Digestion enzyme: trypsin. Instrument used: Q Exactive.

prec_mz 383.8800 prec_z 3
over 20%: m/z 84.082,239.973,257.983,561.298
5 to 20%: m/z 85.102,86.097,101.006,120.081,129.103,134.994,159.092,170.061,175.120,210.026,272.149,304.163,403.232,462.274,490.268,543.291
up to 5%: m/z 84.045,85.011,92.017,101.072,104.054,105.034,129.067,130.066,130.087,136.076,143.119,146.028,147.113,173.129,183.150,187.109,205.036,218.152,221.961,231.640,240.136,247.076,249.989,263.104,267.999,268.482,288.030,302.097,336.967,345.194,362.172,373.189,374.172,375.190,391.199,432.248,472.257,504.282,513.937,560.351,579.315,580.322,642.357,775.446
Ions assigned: 175.120 [y1 +R], 304.163 [y2 +E], 403.232 [y3 +V], 504.282 [y4 +T], 561.298 [y5 +G], 391.199 [b3 +KFD], 490.268 [b4 +V], 543.291 [y5-H2O], 272.149 [y5-H2O++], 642.357 [y6-H2O], 373.189 [b3-H2O], 374.172 [b3-NH3], 472.257 [b4-H2O], 462.274 [a4], 362.172 [int(FDV)], 84.045 [E-H2O immonium], 84.082 [K-NH3 immonium], 120.081 [F immonium]
Interpretation: KFDVVGTVER
Conf.: 99%
Precursor error: -0.7 ppm
Intensity explained: 32%
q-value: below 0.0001
Neutral mass: 1148.618 Da
Stretches of unproven order: K1-D3